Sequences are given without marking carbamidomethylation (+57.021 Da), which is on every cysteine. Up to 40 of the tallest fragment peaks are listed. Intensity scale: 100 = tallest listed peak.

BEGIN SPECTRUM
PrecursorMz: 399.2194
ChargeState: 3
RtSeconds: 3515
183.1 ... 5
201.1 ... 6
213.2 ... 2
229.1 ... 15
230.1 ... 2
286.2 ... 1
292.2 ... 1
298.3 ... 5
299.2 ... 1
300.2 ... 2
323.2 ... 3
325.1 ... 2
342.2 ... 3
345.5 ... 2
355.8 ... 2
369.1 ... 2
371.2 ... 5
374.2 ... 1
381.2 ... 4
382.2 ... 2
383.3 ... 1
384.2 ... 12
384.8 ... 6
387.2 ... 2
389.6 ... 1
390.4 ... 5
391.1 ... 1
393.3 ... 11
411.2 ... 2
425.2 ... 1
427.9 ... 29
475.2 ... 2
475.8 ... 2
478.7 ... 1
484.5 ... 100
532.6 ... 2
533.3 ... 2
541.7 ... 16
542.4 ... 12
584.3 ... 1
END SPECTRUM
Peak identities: 298.3 (y5++), 384.2 (y7++ +GD), 427.9 (y8++ +S), 484.5 (y9++ +L), 541.7 (y10++ +D), 229.1 (b2 +LD), 342.2 (b3 +L), 201.1 (a2), 393.3 (parent-H2O+++)
Top hit: LDLSGDGLHLR 99%
Elemental formula: C51H86N16O17 | Error: +0.6 ppm | Bonds covered: 5 of 10 | Source protein: Ribosomal RNA large subunit methyltransferase K/L (rlmL, Q8XDB2) | Organism: Escherichia coli | Measured neutral mass: 1194.636 Da | Specificity: one end was not made by the enzyme

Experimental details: The sample was prepared from Escherichia coli. Experimental condition: method: C18 nanoLC, Orbitrap Fusion Lumos, positive mode, DDA CID. Proteolysis: trypsin. The spectra were recorded with CID fragmentation. Fragment masses are of low resolution, good to about 0.5 m/z.